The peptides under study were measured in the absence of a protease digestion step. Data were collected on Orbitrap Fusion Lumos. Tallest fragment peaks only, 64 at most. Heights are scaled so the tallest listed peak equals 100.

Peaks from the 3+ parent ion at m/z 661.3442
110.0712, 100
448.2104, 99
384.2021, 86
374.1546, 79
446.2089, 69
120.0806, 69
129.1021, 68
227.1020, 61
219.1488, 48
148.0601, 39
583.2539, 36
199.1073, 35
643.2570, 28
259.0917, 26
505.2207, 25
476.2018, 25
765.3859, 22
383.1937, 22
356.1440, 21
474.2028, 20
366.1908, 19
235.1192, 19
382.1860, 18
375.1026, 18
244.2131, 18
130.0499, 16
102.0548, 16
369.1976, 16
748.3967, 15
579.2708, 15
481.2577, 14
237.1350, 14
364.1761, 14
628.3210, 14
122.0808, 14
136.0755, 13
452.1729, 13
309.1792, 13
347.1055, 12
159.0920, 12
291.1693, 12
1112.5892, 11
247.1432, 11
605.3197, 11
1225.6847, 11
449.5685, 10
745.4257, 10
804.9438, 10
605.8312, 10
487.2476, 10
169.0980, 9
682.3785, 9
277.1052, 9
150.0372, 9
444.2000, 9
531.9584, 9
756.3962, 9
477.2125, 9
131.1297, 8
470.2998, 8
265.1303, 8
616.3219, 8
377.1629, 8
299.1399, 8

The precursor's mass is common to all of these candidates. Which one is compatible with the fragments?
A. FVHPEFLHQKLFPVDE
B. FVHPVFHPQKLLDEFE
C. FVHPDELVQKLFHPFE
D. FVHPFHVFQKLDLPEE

D.

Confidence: 99%
Ions assigned:
m/z 102.0548: imm. E
m/z 110.0712: imm. H
m/z 120.0806: imm. F
m/z 130.0499: y1-H2O
m/z 148.0601: y1
m/z 199.1073: int(PE-CO)
m/z 219.1488: a2
m/z 227.1020: int(PE)
m/z 235.1192: int(HP)
m/z 237.1350: int(VH)
m/z 247.1432: b2
m/z 259.0917: y2-H2O
m/z 277.1052: y2
m/z 356.1440: y3-H2O
m/z 366.1908: b3-H2O
m/z 374.1546: y3
m/z 382.1860: int(HPF)
m/z 383.1937: b6(2+)
m/z 384.2021: b3
m/z 470.2998: int(KLDL)
m/z 481.2577: b4
m/z 487.2476: y4
m/z 628.3210: b5
m/z 682.3785: b11-NH3(2+)
m/z 748.3967: b12(2+)
m/z 765.3859: b6
m/z 804.9438: b13(2+)